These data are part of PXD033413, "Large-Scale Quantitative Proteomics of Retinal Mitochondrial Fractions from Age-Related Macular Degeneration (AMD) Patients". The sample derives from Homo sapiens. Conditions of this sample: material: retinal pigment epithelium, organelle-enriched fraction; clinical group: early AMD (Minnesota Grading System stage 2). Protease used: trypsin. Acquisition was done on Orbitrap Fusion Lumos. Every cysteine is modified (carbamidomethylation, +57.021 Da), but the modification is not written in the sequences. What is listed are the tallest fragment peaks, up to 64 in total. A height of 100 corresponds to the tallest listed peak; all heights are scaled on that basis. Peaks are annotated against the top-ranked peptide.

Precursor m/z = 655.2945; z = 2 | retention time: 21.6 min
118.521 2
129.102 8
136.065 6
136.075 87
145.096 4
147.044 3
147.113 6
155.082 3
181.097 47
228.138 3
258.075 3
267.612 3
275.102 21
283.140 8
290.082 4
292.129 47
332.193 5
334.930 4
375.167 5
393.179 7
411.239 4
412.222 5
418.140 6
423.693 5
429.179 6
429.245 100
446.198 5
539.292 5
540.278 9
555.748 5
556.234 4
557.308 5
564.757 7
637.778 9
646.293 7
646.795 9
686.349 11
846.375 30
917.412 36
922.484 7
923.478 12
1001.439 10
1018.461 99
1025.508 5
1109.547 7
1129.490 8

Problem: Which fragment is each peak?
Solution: 147.11 (y1 +K), 332.19 (y3 +GQ), 429.25 (y4 +P), 557.31 (y5 +Q), 686.35 (y6 +E), 846.38 (y7 +C), 423.69 (y7 2+), 917.41 (y8 +A), 1018.46 (y9 +T), 292.13 (b2 +YQ), 393.18 (b3 +T), 129.10 (y1-H2O), 412.22 (y4-NH3), 540.28 (y5-NH3), 1001.44 (y9-NH3), 1129.49 (y10-NH3), 564.76 (y10-H2O 2+), 275.10 (b2-NH3), 375.17 (b3-H2O), 446.20 (b4-H2O), 646.29 (precursor-H2O 2+), 155.08 (internal-PG), 283.14 (internal-QPG), 290.08 (internal-CE), 418.14 (internal-CEQ), 136.08 (imm(Y)), 646.80 (precursor-H2O 2+ isotope)

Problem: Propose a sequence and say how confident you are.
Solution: YQTACEQPGQK, firm, 99%

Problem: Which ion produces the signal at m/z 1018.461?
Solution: That's y9 at m/z 1018.461, in other words the last 9 residues (TACEQPGQK), charge 1+.

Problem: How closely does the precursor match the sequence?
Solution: Taking 655.2957 as the calculated m/z, the error equals -1.8 ppm.